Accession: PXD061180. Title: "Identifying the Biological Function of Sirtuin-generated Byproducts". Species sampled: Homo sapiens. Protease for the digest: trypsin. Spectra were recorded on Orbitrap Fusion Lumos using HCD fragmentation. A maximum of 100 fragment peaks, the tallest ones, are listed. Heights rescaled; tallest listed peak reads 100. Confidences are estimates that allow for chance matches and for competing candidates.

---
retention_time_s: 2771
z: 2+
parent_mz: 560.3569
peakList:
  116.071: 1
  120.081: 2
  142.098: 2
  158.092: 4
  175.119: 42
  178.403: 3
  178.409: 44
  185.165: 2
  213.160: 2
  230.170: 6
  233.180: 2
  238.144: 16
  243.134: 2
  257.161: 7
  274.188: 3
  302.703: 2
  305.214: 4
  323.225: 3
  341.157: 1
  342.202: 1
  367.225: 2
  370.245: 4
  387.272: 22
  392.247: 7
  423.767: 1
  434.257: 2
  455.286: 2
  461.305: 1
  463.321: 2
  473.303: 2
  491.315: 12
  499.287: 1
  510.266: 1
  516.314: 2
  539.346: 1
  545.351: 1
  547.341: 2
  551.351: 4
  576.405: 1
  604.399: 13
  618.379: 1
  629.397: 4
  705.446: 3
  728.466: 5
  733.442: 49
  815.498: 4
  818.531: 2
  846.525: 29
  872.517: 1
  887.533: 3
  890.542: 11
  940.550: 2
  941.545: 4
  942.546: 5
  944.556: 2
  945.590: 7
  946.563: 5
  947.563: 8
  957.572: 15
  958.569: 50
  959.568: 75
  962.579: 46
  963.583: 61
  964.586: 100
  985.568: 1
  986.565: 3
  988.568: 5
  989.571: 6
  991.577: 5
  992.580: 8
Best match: [TMTpro]-SVLELVR (firm)
Chemical formula: C44[13C]7H91N11[15N]2O14; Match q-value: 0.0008; Protein match: Ribosomal protein S6 kinase alpha-4 (RPS6KA4, O75676); Residues: 87-93; Protein's organism: Homo sapiens; Observed mass: 1118.699 Da; Residues whose order the peaks leave open: none
Assigned peaks: 158.092 = y1-NH3, 175.119 = y1, 257.161 = y2-NH3, 274.188 = y2, 305.214 = cleaved tag, 342.202 = int VLE, 370.245 = y3-NH3, 387.272 = y3, 392.247 = b1, 455.286 = int VLEL, 463.321 = a2, 473.303 = b2-H2O, 491.315 = b2, 499.287 = y4-NH3, 516.314 = y4, 551.351 = parent-H2O++, 576.405 = a3, 604.399 = b3, 629.397 = y5, 705.446 = a4, 728.466 = y6, 733.442 = b4, 818.531 = a5, 846.525 = b5, 945.590 = b6